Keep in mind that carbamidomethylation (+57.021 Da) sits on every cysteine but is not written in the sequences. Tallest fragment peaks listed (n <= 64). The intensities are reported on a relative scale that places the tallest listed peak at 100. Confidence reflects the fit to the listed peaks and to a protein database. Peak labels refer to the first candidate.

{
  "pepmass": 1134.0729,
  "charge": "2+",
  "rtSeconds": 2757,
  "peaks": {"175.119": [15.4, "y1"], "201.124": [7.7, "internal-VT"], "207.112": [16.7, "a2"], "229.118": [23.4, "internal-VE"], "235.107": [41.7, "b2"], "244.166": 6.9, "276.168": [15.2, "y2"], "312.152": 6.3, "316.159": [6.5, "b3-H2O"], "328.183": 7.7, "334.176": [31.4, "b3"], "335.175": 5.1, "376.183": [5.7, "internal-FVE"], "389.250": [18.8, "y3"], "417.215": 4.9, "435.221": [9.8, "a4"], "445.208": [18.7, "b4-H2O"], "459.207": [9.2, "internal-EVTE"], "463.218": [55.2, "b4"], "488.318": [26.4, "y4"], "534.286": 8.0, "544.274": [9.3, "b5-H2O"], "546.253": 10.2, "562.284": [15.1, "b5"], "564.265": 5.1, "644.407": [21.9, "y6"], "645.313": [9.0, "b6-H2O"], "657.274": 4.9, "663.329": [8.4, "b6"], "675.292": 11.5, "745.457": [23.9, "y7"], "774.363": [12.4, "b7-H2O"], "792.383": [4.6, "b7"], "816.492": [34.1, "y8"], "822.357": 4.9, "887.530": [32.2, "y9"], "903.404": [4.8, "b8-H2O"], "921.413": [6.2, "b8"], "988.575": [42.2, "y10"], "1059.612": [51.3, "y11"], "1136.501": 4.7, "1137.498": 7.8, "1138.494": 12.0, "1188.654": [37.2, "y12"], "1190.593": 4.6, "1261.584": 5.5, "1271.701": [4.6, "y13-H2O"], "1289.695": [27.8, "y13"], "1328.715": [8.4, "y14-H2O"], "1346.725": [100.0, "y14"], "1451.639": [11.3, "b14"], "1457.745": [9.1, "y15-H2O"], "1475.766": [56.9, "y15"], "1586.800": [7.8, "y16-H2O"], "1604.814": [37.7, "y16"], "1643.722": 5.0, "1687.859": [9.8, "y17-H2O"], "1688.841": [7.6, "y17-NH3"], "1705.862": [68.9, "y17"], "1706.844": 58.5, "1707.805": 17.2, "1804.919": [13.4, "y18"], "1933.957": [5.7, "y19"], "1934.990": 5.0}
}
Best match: SFVEVTEEGTEATAATGVVITR
Reliability: confident, 99%
Other possibilities: none
Chemical formula: C97H159N25O37
Precursor mass error: -0.7 ppm
Share of listed intensity explained: 83%
Residues the ladder does not order: S1-F2, G17-V18

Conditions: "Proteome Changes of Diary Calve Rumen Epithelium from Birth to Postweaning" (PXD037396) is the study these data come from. Sampled organism(s): Bos taurus. Recorded for this sample: strain: Holstein; material: rumen epithelium. Enzymatic digestion was performed using trypsin. Instrument: Q Exactive HF (fragmentation by HCD).